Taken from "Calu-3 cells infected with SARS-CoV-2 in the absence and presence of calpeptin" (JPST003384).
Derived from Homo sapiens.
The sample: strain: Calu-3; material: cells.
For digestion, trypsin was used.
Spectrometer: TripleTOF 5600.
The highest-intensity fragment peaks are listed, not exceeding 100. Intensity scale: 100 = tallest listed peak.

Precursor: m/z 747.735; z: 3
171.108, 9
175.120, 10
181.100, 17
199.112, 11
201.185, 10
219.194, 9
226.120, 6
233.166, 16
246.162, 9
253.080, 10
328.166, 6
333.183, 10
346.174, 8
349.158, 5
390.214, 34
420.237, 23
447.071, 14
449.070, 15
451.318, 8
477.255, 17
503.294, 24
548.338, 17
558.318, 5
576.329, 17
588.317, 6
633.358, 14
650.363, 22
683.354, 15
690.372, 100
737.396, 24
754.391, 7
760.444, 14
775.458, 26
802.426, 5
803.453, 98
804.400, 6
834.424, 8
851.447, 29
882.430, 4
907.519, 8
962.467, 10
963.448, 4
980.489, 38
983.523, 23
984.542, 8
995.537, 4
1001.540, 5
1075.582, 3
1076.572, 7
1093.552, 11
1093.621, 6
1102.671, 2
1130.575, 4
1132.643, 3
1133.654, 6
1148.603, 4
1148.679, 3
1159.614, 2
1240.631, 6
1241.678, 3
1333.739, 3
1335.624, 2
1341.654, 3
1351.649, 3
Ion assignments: y1+ +R at 175.120; y3+ +SA at 333.183; y4+ +G at 390.214; y5+ +I at 503.294; y6+ +F at 650.363; y7+ +S at 737.396; y8+ +N at 851.447; y9+ +E at 980.489; y10+ +L at 1093.552; y11+ +F at 1240.631; y12+ +T at 1341.654; b1+ +[+304.2054]-D at 420.237; b2+ +G at 477.255; b3+ +V at 576.329; b4+ +G at 633.358; b5+ +G at 690.372; b6+ +L at 803.453; b8+ +PT at 1001.540; b9+ +F at 1148.603; y8-NH3+ at 834.424; y9-H2O+ at 962.467; y9-NH3+ at 963.448; b3-H2O+ at 558.318; a3+ at 548.338; a6+ at 775.458; internal-PTF-H2O at 328.166; internal-PTF at 346.174
Peptide: [+304.2054]-DGVGGLPTFLENSFIGSAR
Match probability: 99%
Mods: an iTRAQ 8-plex tag on the N-terminus; Chemical formula: C93[13C]7H157N26[15N]O31; Calculated mass: 2240.1744 Da; Intensity explained: 67%; Backbone bonds with an ion: 17 of 18; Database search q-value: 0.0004; Protein match: U8 snoRNA-decapping enzyme (NUDT16, Q96DE0); Position in protein: 150-168; Residues the ladder does not order: S17-A18